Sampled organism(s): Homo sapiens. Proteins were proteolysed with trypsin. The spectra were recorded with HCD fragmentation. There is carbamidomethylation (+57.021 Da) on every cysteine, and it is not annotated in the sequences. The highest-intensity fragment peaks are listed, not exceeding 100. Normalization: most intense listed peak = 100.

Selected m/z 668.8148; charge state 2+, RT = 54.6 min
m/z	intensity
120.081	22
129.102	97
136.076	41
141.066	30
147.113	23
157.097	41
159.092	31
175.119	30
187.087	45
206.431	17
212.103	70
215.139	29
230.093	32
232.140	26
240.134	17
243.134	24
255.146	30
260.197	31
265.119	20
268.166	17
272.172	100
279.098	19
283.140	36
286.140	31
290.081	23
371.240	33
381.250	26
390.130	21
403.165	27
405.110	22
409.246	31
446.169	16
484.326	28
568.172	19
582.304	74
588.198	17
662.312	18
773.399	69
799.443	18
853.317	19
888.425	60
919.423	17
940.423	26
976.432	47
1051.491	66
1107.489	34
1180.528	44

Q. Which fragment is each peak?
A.
129.102,a1
136.076,imm. Y
157.097,b1
175.119,y1
215.139,internal EL-CO
243.134,internal EL
255.146,y2-NH3
272.172,y2
279.098,internal YD
286.140,b2
290.081,internal CE
371.240,y3
403.165,internal CEL
405.110,internal DCE
484.326,y4
568.172,internal EYDC
773.399,y6
888.425,y7
1051.491,y8
1180.528,y9

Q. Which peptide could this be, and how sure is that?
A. (carb)-IEYDCELVPR (99%)

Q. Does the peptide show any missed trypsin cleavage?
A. None.

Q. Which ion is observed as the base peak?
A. It is y2 at m/z 272.172: the last 2 residues (PR), charge 1+.

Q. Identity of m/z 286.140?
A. Identity of m/z 286.140: b2 - the first 2 residues (IE), charge 1+.

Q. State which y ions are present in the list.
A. y1, y2, y3, y4, y6, y7, y8 and y9.